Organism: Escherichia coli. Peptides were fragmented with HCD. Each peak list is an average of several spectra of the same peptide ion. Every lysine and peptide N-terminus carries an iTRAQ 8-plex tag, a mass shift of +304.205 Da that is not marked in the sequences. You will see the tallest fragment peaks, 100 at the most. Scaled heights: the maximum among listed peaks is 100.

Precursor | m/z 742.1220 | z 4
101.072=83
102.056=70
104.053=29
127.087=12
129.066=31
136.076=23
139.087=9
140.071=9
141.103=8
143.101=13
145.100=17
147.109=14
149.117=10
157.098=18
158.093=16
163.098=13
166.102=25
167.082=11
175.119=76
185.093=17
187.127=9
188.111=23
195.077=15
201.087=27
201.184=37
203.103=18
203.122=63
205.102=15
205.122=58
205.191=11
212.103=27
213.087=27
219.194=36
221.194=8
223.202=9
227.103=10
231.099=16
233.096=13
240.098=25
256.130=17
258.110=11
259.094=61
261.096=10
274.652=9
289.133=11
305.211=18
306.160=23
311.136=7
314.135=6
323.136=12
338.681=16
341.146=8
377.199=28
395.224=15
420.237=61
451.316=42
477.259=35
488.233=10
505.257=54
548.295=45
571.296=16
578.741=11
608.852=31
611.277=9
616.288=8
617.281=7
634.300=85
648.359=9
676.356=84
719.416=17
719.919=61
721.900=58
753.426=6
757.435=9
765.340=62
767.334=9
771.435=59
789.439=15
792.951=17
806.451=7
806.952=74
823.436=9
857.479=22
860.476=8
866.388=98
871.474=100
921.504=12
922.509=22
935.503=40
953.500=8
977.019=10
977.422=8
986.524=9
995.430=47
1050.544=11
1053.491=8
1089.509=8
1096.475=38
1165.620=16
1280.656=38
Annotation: y1 +R (175.119); y2 +M (306.160); y3 +A (377.199); y4 +Q (505.257); y5 +E (634.300); y6 +M (765.340); y7 +T (866.388); y8 +E (995.430); y9 +T (1096.475); y18 2+ (1053.491); b1 +D (420.237); b2 +G (477.259); b3 +A (548.295); b4 +Q (676.356); b5 +L (789.439); b6 +A (860.476); b11 2+ (721.900); b12 2+ +V (771.435); b13 2+ +A (806.952); b14 2+ +E (871.474); b15 2+ +Q (935.503); b17 2+ +TE (1050.544); y1-NH3 (158.093); y2-NH3 (289.133); y4-NH3 (488.233); y5-H2O (616.288); y8-H2O (977.422); b16-H2O 2+ (977.019); a4 (648.359); GA internal (129.066); AE internal (201.087); TE-CO internal (203.103); TM-CO internal (205.102); TE-H2O internal (213.087); TE internal (231.099); TM internal (233.096); EQ-H2O internal (240.098); EQ internal (258.110); imm. Q (101.072); imm. E (102.056); imm. M (104.053); whole tag (305.211)
Leading candidate: DGAQLAALRP(ox)EVAEQTETMEQAMR
Estimated probability: 0.99
Mods: oxidation on P10
Theoretical neutral mass: 2964.4588 Da
Share of listed intensity explained: 60%
Bond coverage: 19 of 23
Protein: UDP-N-acetylmuramoylalanine--D-glutamate ligase (murD, P14900)
Residues: 373-396
Protein's organism: Escherichia coli